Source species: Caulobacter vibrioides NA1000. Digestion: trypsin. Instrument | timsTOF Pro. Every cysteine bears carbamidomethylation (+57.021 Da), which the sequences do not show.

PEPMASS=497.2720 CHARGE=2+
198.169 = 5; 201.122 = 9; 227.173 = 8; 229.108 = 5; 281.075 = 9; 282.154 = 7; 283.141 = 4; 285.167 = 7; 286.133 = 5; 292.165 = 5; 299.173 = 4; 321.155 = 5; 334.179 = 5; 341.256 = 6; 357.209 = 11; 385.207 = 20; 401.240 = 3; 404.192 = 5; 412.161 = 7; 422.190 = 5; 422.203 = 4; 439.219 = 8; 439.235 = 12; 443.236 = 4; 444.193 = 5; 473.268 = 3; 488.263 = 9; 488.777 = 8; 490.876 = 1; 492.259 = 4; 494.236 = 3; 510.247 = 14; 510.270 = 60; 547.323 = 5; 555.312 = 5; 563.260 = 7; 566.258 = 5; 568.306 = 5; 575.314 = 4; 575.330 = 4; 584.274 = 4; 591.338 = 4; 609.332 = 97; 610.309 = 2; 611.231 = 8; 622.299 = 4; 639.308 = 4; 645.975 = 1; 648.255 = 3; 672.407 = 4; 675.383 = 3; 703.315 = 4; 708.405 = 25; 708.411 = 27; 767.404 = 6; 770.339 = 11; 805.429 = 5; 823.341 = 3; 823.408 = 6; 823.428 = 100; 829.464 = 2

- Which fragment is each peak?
  439.235 (y3), 510.270 (y4), 609.332 (y5), 708.405 (y6), 823.428 (y7), 385.207 (b4), 555.312 (b6), 321.155 (y2-NH3), 422.203 (y3-NH3), 492.259 (y4-H2O), 805.429 (y7-H2O), 357.209 (a4), 488.263 (parent-H2O++)

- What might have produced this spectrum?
  - GIDVVATYR, probability 99%

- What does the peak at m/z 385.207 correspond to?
  m/z 385.207 is due to b4, that is, the first 4 residues (GIDV), charge 1+.

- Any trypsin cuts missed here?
  None were missed.

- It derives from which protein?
  TonB-dependent outer membrane receptor (CCNA_01149, A0A0H3C8R7), residues 717 to 725.